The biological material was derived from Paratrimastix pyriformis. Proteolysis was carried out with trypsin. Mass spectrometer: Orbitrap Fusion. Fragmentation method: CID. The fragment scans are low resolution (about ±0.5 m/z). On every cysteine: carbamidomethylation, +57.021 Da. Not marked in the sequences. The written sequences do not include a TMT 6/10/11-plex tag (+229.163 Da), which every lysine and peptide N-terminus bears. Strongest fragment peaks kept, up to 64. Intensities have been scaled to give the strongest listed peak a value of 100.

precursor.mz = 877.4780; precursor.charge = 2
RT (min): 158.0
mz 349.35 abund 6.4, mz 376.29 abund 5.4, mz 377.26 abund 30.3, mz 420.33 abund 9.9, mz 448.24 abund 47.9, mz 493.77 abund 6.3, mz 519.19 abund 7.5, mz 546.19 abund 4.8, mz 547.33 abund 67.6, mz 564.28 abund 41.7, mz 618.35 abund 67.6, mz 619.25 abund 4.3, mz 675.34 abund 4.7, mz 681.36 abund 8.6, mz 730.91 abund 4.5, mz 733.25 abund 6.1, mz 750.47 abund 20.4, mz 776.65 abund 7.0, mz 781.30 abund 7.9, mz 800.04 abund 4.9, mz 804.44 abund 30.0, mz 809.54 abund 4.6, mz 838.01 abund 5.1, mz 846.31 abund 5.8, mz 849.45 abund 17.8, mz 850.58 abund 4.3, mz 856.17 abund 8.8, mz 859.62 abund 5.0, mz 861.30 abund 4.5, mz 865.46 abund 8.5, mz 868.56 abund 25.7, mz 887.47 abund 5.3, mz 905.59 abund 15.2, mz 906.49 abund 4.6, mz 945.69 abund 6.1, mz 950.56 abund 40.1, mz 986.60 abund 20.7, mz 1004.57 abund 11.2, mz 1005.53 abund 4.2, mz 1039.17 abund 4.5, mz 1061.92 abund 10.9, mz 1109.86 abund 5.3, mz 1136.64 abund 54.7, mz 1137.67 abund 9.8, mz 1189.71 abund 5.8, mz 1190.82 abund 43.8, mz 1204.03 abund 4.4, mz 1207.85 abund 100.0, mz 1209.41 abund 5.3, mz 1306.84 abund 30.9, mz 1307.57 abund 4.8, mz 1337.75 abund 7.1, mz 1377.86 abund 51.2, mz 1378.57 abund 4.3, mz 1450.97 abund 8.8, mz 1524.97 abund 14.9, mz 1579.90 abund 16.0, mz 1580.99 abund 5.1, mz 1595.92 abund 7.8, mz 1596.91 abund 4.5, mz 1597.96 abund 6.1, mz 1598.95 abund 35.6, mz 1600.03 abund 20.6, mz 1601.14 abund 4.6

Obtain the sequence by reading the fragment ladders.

Precursor at m/z 877.4780 and 2+, hence neutral mass 1752.941 Da.

Beginning at water plus a proton (19.018), read the y ions from the C-terminus:
y ion 564.28: +545.26 = a stretch of undetermined residues
y ion 750.47: +186.19 = possibly W, or A + D, or E + G, or S + V
y ion 849.45: +98.98 = V
y ion 950.56: +101.11 = T
y ion 1136.64: +186.08 = W
y ion 1207.85: +71.21 = A
y ion 1306.84: +98.99 = V
y ion 1377.86: +71.02 = A
Delta mass, final y ion to intact peptide (MH+): 376.09 = F with the terminal +229.16

Reading the b ions from the N-terminus, with a proton (1.007) as the start:
b1 377.26: +376.25 = F with the terminal +229.16
b2 448.24: +70.98 = A
b3 547.33: +99.09 = V
b4 618.35: +71.02 = A
b5 804.44: +186.09 = W
b6 905.59: +101.15 = T
b7 1004.57: +98.98 = V
b8 1061.92: +57.35 = G
b9 1190.82: +128.90 = E
b10 1337.75: +146.93 = F
b11 1450.97: +113.22 = L/I
b12 1579.90: +128.93 = E
Subtracting water and the last b ion from MH+: 156.04 = R

We match the spectrum to FAVAWTVGEFLER, calculated mass 1752.940 Da. The steps do not tell L from I, so the letters chosen there are not shown by the ladders.

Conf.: near certain, 99%
Peak labels: a1 (349.35); b1 (377.26); a2 (420.33); b2 (448.24); b3 (547.33); y4 (564.28); b4 (618.35); b4 isotope (619.25); y5-H2O (675.34); y6 (750.47); a5 (776.65); b5 (804.44); y7 (849.45); y7 isotope (850.58); prec-H2O(2+) (868.56); b6-H2O (887.47); b6 (905.59); b6 isotope (906.49); y8 (950.56); b7-H2O (986.60); b7 (1004.57); b7 isotope (1005.53); b8 (1061.92); y9 (1136.64); y9 isotope (1137.67); y10-H2O (1189.71); b9 (1190.82); y10 (1207.85); y11 (1306.84); b10 (1337.75); y12 (1377.86); b11 (1450.97); b12 (1579.90); b12 isotope (1580.99)